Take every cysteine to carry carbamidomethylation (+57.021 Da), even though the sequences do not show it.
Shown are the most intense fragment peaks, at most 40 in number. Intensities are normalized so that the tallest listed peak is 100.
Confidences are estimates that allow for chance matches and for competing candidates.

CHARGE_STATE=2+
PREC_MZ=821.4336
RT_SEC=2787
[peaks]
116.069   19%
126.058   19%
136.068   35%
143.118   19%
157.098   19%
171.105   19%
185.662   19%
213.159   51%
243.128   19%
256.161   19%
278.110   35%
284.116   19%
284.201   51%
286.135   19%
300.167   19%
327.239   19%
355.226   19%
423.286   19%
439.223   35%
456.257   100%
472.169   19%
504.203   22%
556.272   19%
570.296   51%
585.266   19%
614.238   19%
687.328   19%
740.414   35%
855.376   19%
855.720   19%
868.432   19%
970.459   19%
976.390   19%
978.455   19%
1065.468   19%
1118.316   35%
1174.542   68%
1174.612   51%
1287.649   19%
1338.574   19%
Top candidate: VIAALGFDN[Deamidated]GINPPSR
Posterior probability: 98%
Mods: deamidation on N9
Elemental formula: C73H116N20O23
Calculated mass: 1640.8522 Da
Precursor mass error: +0.3 ppm
Bonds covered: 8 of 15
Residues whose order the peaks leave open: V1-I2, G6-F7, D8-N9, G10-I11, P13-R16
Peak assignments: b2 213.16 | internal-IAA 256.16 | b3 284.20 | internal-N[Deamidated]GI 286.14 | a4 327.24 | b4 355.23 | y4-NH3 439.22 | y4 456.26 | y5 570.30 | y7 740.41 | y9 970.46 | y11 1174.54 | y12 1287.65

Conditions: The sample under study is from Vitis vinifera. The peptides come from proteins digested with trypsin. Mass spectrometer used: TripleTOF 6600.